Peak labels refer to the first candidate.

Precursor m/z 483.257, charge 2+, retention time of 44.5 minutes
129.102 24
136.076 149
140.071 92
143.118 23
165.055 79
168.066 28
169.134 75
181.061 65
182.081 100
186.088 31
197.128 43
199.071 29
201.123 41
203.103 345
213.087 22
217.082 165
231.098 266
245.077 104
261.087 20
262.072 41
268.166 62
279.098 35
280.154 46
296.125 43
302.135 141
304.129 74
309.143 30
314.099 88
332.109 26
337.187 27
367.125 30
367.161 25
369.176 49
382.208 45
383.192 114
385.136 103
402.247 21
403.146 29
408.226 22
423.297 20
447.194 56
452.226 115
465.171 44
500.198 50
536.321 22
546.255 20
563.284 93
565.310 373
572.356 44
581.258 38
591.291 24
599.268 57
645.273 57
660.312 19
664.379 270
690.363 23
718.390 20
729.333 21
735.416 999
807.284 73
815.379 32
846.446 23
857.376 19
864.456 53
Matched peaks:
imm(Y)	136.076
y1	182.081
a2	203.103
b2-H2O	213.087
b2	231.098
b3	302.135
b4-H2O	383.192
y3	452.226
y4	565.310
y5	664.379
y6-NH3	718.390
y6	735.416
y7-H2O	846.446
y7	864.456
Sequence: TEAVLNRY
Match confidence: near certain
Molecular formula: C42H68N12O14; Calculated monoisotopic mass: 964.4978 Da; Share of listed intensity explained: 56%; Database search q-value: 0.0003; Protein match: Kinesin-like protein KIF26B (KIF26B, Q2KJY2); Location: 347-354; Measured neutral mass: 964.499 Da
Likely co-fragmented peptide: DESAPVANY/2 at m/z 483.21, with b2 245.077, y2 296.125, b3 332.109, y3 367.161, b4 403.146, b5 500.198, y5 563.284, b6 599.268

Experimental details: The sample under study is from Homo sapiens. Recorded for this sample: material: primary tumor tissue (large intestine); clinical group: colorectal adenocarcinoma; extract: HLA class I peptides (W6/32 immunoprecipitation). The peptides under study were measured in the absence of a protease digestion step. Recorded on Orbitrap Ascend.